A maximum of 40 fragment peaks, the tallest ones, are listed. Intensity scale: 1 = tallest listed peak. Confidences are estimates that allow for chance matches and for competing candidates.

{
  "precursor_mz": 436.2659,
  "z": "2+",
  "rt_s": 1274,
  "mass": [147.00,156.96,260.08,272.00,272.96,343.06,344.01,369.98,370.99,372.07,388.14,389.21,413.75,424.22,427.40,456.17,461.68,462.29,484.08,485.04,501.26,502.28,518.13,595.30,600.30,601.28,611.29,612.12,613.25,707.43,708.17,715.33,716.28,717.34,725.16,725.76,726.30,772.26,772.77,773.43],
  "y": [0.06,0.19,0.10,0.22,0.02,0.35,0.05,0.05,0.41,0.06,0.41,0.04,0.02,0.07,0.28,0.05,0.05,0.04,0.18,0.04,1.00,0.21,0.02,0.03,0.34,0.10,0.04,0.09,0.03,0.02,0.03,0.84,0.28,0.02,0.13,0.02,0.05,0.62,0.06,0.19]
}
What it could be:
- VGDVIQLK, near certain
Molecular formula: C39H70N10O12 | Precursor mass error: -0.3 ppm | Share of listed intensity explained: 84% | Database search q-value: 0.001 | Order taken from the database: none
Peak annotations: 147.00 y1, 156.96 b2, 260.08 y2, 272.00 b3, 370.99 b4, 372.07 b4 isotope, 388.14 y3, 389.21 y3 isotope, 427.40 parent-H2O++, 456.17 a5, 484.08 b5, 485.04 b5 isotope, 501.26 y4, 502.28 y4 isotope, 595.30 b6-NH3, 600.30 y5, 601.28 y5 isotope, 612.12 b6, 613.25 b6 isotope, 707.43 b7-H2O, 715.33 y6, 716.28 y6 isotope, 725.16 b7, 772.26 y7

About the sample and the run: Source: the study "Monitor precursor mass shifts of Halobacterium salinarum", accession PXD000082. Species in the dataset: Halobacterium salinarum and Homo sapiens. Protein digestion was performed with trypsin. Recorded with CID fragmentation (instrument: LTQ Orbitrap). Fragment m/z values are accurate only to about 0.5.